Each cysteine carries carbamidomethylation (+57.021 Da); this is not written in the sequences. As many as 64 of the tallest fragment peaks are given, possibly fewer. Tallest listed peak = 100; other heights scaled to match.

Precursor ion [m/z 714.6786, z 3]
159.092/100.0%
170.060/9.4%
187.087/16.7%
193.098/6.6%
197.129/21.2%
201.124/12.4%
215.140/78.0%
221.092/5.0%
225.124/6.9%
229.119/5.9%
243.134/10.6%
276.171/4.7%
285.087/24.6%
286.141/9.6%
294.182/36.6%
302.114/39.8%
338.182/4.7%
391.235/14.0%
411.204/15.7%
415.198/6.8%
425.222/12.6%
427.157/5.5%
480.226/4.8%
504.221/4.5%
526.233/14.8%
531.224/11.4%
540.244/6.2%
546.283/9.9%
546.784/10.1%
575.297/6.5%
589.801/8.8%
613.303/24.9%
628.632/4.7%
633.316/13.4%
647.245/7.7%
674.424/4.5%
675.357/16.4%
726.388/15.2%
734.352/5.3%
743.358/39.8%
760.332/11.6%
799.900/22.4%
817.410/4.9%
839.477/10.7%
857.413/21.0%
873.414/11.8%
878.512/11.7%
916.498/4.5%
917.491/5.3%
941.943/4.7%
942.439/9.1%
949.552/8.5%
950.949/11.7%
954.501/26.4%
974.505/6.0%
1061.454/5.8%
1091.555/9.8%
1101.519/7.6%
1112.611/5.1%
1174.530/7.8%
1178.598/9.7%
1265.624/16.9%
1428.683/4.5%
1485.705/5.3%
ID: ELWDLGYSSHDIISTMFK (0.99)
PTMs: none; Share of listed intensity explained: 71%; Bonds covered: 14 of 17; Protein: AAA+ ATPase domain-containing protein (FUG_LOCUS122170, A0A4U9FGH5); Location: 281-298; Organism: Gibberella zeae; Order not shown by the fragments: E1-L2, S14-T15, F17-K18
What each peak is: 159.092 imm(W), 215.140 a(2), 743.358 y(13)^2+, 302.114 int(WD), 294.182 y(2), 954.501 y(8), 613.303 y(5), 799.900 y(14)^2+, 857.413 y(15)^2+, 1265.624 y(11), 411.204 b(3)-H2O, 726.388 y(6), 526.233 b(4)-H2O, 633.316 y(11)^2+, 425.222 y(3), 201.124 int(IS), 839.477 y(7), 243.134 b(2), 546.784 y(9)^2+ iso1, 546.283 y(9)^2+, 1091.555 y(9), 1178.598 y(10), 286.141 int(DLG), 942.439 y(16)-NH3^2+ iso1, 589.801 y(10)^2+, 225.124 b(2)-H2O, 415.198 int(LWD), 193.098 int(GY-CO), 229.119 int(DL), 427.157 int(SSHD), 734.352 y(13)-H2O^2+, 1485.705 y(13), 221.092 int(GY), 276.171 y(2)-H2O, 941.943 y(16)-NH3^2+, 1428.683 y(12)

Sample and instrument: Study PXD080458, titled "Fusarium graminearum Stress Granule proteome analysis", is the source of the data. In terms of species, the sample is from Fusarium graminearum. Experimental condition: extract: stress granule-enriched fraction. Digestion: trypsin. These spectra were measured on Q Exactive.